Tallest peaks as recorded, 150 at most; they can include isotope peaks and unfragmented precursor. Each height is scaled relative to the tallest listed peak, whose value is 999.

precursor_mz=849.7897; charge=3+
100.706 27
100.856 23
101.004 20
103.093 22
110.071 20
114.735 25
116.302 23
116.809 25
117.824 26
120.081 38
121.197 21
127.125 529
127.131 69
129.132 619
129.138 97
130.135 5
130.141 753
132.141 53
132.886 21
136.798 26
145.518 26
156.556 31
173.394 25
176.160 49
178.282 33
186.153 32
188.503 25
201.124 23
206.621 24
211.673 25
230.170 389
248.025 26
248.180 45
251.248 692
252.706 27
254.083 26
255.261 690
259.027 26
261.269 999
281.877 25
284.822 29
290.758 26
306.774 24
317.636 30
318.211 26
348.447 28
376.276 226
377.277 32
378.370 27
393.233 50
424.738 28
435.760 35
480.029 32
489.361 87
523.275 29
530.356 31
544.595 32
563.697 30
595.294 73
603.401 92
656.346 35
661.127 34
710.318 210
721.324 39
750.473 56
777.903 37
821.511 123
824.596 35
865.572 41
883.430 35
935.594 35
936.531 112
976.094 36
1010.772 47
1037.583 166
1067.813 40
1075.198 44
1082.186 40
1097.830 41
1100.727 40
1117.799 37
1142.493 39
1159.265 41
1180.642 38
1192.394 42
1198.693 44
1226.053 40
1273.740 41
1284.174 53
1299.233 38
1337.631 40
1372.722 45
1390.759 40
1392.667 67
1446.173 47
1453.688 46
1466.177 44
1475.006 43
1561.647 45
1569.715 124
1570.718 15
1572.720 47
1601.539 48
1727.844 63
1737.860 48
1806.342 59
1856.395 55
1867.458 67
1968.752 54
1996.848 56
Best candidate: [TMT6plex]-YSDDK[TMT6plex]NESITDAFNLK[TMT6plex]
Conf.: confident, 99%
Mods: a TMT 6/10/11-plex tag on the N-terminus, a TMT 6/10/11-plex tag on K5 and a TMT 6/10/11-plex tag on K16 | Calculated monoisotopic mass: 2546.3473 Da | Precursor mass error: -0.0 ppm | Matched intensity: 40% | Bonds covered: 10 of 15 | Protein: Poly [ADP-ribose] polymerase (MGAL_10B064142, A0A8B6HEG2) | Protein positions: 48-63 | Residues whose order the peaks leave open: S2-D3, K5-I9
Ions assigned: [(130.141, "reporter"), (129.132, "reporter"), (127.125, "reporter"), (230.170, "cleaved tag"), (376.276, "y1"), (710.318, "b4"), (1037.583, "y7"), (821.511, "y5"), (936.531, "y6"), (129.138, "reporter"), (603.401, "y3"), (489.361, "y2"), (595.294, "b3"), (127.131, "reporter"), (750.473, "y4"), (393.233, "b1"), (120.081, "immonium F"), (377.277, "y1 iso1"), (130.135, "reporter")]

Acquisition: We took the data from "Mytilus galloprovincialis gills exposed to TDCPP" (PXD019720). Sample source (organism): Mytilus galloprovincialis. Conditions of this sample: run type: fraction series; material: gills; mixed conditions: control, solvent control (acetone) and TDCPP 10 µg/L at 7 and 28 days; extract: high pH reversed-phase peptide fraction; fraction: fraction 5. For digestion, trypsin was used. Instrument = LTQ Orbitrap Elite.